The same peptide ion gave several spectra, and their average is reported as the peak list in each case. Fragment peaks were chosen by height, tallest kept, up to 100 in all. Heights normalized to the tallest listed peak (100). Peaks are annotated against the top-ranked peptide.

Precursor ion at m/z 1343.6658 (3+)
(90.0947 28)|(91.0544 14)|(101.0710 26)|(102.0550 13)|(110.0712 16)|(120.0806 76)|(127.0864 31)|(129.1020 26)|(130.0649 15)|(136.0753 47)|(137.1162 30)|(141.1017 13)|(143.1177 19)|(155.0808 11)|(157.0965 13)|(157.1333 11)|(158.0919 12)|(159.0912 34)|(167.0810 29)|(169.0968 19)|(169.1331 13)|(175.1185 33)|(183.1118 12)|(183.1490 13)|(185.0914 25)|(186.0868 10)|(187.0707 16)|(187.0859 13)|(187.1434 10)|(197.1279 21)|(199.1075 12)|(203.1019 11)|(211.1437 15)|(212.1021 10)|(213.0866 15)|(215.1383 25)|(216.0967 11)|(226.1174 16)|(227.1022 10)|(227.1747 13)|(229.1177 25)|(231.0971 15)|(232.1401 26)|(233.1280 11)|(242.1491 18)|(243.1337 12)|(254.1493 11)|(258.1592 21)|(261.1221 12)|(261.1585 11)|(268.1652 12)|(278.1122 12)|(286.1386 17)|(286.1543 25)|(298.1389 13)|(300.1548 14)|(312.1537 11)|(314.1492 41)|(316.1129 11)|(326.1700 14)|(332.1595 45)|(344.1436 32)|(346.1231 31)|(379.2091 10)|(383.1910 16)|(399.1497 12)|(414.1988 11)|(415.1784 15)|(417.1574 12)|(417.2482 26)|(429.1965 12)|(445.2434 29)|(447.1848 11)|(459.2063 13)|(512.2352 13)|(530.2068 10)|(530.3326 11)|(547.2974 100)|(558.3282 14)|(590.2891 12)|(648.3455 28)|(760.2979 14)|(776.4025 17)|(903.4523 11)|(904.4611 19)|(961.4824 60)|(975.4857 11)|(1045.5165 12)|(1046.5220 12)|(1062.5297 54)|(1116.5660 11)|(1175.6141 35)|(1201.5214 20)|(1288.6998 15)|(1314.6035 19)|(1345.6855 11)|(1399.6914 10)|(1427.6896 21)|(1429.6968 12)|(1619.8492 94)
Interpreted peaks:
* 175.1185 = y1
* 101.0710 = immonium Q
* 143.1177 = a2
* 286.1386 = b3
* 102.0550 = immonium E
* 1046.5220 = y10 13C
* 1045.5165 = y10
* 590.2891 = y5
* 158.0919 = y1-NH3
* 903.4523 = y8
* 1345.6855 = y14
* 414.1988 = b4
* 1116.5660 = y11
* 1399.6914 = y27-NH3 2+
Match: GIDQVALAVSEMDRVTQQN[Deamidated]ASLVQESAAAAAALEEQASR
Probability correct: 0.60

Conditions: Taxonomy: Escherichia coli. Fragmentation = HCD.